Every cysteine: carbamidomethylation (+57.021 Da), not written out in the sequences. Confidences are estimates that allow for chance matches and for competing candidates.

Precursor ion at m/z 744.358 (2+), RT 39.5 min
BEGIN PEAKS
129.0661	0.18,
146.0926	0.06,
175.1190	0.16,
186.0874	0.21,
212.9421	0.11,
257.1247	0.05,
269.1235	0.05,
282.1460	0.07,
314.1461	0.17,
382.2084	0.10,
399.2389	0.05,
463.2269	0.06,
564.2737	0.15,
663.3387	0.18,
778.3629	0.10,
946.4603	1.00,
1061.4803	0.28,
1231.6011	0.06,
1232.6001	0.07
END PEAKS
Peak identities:
175.1190	y1
463.2269	y4
564.2737	y5
663.3387	y6
778.3629	y7
946.4603	y9
1061.4803	y10
1231.6011	y12
129.0661	b2
257.1247	b3
314.1461	b4
186.0874	int GQ
1232.6001	y12+i
Best hit: AGQGLDPADVTSSNR, probability 99%
Calculated monoisotopic mass: 1486.7012 Da

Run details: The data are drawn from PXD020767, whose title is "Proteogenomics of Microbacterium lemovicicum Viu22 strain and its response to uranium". This one is from Microbacterium sp. LEw-1055. Experimental condition: strain: Viu22. Proteolytic enzyme: trypsin. Instrument of acquisition: Q Exactive HF.